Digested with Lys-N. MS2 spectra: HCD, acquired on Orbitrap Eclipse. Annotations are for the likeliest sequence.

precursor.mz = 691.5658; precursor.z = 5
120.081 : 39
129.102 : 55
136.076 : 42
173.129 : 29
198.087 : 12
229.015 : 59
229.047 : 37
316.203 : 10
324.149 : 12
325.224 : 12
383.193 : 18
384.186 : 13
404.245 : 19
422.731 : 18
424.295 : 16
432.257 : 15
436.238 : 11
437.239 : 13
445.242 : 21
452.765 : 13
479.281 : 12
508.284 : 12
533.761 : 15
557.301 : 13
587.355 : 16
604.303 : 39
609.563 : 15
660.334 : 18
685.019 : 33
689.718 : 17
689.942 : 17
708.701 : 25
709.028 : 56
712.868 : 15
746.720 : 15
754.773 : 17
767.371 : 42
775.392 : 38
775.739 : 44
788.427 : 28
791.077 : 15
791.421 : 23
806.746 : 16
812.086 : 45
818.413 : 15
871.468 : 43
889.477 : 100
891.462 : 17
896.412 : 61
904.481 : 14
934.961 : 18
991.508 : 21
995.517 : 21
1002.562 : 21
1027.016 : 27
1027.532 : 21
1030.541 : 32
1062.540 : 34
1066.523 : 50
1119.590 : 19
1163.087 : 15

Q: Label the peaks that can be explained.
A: y_3 +KER at 432.257, y_5 +GD at 604.303, y_6 +Y at 767.371, y_6++ at 384.186, y_7 +E at 896.412, y_9 +GI at 1066.523, y_9++ at 533.761, y_16++ at 934.961, y_17++ +I at 991.508, y_18++ +A at 1027.016, y_18+++ at 685.019, y_19++ +A at 1062.540, y_19+++ at 708.701, y_21+++ +SL at 775.392, b_3 +KPV at 325.224, b_4 +V at 424.295, b_5 +Y at 587.355, b_7 +SN at 788.427, b_8 +T at 889.477, b_8++ at 445.242, b_9 +I at 1002.562, y_19-CH4SO++ at 1030.541, b_8-H2O at 871.468, b_8-H2O++ at 436.238, b_10-NH3++ at 557.301, int PVVYSN at 660.334, Imm-Y at 136.076

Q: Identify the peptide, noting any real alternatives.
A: KPVVYSNTIQSLAAIVRAM[+15.9949]DTLGIEYGDKER [near certain, 99%]

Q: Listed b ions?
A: b3, b4, b5, b7, b8 and b9.